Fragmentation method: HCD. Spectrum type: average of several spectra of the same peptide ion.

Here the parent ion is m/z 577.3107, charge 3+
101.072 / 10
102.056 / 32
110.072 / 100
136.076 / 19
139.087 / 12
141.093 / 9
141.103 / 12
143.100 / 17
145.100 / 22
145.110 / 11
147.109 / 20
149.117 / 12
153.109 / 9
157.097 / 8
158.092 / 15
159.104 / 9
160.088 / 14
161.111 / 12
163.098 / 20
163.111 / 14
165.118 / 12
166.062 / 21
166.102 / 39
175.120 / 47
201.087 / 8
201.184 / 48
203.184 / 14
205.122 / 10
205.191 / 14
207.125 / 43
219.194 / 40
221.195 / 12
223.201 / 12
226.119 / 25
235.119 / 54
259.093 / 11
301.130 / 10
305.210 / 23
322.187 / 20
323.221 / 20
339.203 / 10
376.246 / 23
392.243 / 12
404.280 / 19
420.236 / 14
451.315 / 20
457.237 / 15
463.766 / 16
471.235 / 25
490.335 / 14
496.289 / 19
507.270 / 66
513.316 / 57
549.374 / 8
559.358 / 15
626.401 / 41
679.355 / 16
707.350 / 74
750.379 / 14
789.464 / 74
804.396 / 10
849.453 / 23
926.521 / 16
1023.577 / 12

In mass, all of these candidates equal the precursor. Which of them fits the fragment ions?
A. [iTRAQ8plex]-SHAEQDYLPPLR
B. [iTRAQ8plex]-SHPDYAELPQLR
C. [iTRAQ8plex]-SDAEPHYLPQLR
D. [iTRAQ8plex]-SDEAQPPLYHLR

Candidate C, [iTRAQ8plex]-SDAEPHYLPQLR.

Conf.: 99%
Annotated peaks:
110.072  H immonium
707.350  b_4
789.464  y_6
507.270  b_2
513.316  y_4
235.119  int PH
175.120  y_1
207.125  int PH-CO
626.401  y_5
102.056  E immonium
471.235  b_6 2+
226.119  int PQ
305.210  cleaved tag
496.289  y_4-NH3
136.076  Y immonium
926.521  y_7
463.766  y_7 2+
679.355  a_4
158.092  y_1-NH3
1023.577  y_8
392.243  b_1
804.396  b_5
339.203  int LPQ
101.072  Q immonium
301.130  int HY
201.087  int AE